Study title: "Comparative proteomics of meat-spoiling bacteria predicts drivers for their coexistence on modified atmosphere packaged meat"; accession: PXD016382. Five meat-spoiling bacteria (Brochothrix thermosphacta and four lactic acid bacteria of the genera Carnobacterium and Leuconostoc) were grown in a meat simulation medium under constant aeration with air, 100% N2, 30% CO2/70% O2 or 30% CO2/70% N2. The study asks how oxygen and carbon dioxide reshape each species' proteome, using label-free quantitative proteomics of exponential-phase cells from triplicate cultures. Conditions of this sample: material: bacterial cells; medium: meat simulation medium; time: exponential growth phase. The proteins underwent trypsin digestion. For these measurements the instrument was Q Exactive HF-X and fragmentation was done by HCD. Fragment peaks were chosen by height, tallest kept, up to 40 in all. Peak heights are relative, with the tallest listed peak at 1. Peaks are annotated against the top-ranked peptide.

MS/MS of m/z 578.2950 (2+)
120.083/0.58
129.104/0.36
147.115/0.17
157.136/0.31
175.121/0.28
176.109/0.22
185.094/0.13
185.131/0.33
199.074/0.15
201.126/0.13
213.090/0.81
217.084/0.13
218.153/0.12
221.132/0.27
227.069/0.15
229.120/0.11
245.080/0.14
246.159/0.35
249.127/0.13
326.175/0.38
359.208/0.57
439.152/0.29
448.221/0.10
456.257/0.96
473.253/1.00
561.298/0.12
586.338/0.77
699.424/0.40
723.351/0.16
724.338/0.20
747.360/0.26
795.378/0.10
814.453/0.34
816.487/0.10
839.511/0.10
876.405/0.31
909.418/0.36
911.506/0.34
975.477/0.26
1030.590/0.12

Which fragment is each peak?
y1 at 175.121, y3 at 359.208, y4 at 473.253, y5 at 586.338, y6 at 699.424, y7 at 814.453, y8 at 911.506, y8^2 at 456.257, b2 at 245.080, b2-18 at 227.069, b4-18 at 439.152, a2 at 217.084, internal PS at 185.094, internal DL-28 at 201.126, internal DP at 213.090, internal DL at 229.120, internal PDL at 326.175

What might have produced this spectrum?
EDPDLINPSR
Conf.: 99%

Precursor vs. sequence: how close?
Compared with the calculated m/z (578.2857), the error amounts to +16.2 ppm.

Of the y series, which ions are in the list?
y1, y3, y4, y5, y6, y7 and y8.